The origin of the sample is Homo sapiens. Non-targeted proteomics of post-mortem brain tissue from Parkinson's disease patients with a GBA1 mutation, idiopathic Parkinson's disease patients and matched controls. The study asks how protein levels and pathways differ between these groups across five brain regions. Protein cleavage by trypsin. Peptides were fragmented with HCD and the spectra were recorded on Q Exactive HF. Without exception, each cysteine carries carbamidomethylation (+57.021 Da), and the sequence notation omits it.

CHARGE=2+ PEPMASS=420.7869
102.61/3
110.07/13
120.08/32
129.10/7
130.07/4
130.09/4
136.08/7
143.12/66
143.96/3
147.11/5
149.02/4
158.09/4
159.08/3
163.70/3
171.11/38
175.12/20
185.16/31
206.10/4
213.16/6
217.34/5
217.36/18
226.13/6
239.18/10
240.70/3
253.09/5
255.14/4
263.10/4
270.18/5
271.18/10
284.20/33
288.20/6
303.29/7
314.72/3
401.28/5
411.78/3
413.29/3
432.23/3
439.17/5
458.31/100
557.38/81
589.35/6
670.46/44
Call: GLIVGIIR
Assignment confidence: 65%
Lower-ranked matches: GLLVGILR [35%]
I/L variants: identical fragment masses.
Neutral mass: 839.559 Da
Annotation, assuming the first:
ion	m/z
y4	458.31
y5	557.38
a2	143.12
y6	670.46
b2	171.11
b3	284.20
int. IV-CO	185.16
y1	175.12
y2-NH3	271.18
y2	288.20
int. IV	213.16
int. IVG	270.18
y3	401.28
y1-NH3	158.09
prec-H2O²⁺	411.78